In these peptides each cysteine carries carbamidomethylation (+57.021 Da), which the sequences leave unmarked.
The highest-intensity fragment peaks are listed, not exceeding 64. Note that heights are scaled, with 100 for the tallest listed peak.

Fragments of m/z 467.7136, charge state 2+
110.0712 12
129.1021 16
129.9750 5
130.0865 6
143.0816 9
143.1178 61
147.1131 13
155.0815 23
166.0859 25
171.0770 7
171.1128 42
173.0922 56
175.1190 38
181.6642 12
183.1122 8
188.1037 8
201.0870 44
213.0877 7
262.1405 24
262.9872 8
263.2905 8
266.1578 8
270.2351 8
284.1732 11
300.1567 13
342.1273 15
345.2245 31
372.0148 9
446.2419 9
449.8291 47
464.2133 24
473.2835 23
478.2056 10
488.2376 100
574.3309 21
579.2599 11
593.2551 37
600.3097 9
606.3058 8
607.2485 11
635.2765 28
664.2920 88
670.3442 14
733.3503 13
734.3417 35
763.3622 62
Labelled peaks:
- y1-H2O+, 129.1021
- y1-NH3+, 130.0865
- y1+, 147.1131
- a2+, 173.0922
- b2+, 201.0870
- y2+, 262.1405
- b3+, 300.1567
- y4+, 488.2376
- y5+, 635.2765
- y6-CH4SO+, 670.3442
- y6+, 734.3417
Proposed peptide: AEVM(ox)PEDK (confidence 99%)
Molecular formula: C38H63N9O16S; Intensity explained: 32%; Protein: Manganese-exporting P-type ATPase (ctpC, P9WPT5); Species: Mycobacterium tuberculosis; Residues whose order the peaks leave open: A1-E2, P5-E6

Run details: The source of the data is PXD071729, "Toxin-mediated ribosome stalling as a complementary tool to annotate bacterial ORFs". Taxon: Mycobacterium tuberculosis H37Rv. Digested with trypsin. Recorded on Orbitrap Eclipse.